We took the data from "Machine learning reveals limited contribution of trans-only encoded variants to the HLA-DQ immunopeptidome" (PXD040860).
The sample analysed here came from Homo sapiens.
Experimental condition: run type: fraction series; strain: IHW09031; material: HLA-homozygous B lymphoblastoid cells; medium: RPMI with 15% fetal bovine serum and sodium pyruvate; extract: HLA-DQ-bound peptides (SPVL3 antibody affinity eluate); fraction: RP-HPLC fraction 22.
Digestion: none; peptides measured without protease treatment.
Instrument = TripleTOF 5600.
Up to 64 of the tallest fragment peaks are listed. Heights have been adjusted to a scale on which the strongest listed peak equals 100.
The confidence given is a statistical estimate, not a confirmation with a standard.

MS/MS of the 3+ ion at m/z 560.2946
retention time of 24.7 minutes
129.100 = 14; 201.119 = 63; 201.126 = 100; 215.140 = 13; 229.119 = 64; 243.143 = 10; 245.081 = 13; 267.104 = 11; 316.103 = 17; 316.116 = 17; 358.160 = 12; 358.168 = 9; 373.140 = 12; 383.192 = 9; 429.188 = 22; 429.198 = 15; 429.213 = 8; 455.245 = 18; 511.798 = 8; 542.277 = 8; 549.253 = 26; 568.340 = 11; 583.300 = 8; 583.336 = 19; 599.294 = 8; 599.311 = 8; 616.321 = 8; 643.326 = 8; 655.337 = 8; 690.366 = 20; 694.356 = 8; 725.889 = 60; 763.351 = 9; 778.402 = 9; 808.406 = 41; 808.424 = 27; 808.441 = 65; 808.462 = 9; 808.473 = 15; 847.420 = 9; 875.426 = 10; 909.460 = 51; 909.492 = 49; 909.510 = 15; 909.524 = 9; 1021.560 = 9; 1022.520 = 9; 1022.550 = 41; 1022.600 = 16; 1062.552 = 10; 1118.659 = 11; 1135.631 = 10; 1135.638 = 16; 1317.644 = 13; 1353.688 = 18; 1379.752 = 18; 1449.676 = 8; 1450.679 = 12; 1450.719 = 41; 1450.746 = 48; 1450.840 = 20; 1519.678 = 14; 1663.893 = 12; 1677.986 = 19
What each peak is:
808.424 y7
909.492 y8
455.245 y8++
1022.550 y9
1135.638 y10
690.366 y12++
1450.746 y13
725.889 y13++
229.119 b2
694.356 y6-NH3
201.126 a2
316.116 ADE internal
358.160 DEL internal
429.198 LADE internal
ID: DLADELITPQGHEKL
How sure: 0.90
Close rivals: none
Modifications: none
Formula: C73H119N19O26
Theoretical neutral mass: 1677.8574 Da
Mass error: +2.7 ppm
Intensity explained: 38%
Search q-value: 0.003
Source protein: N-acetylglucosamine-1-phosphotransferase subunit gamma (GNPTG, Q9UJJ9)
Protein's organism: Homo sapiens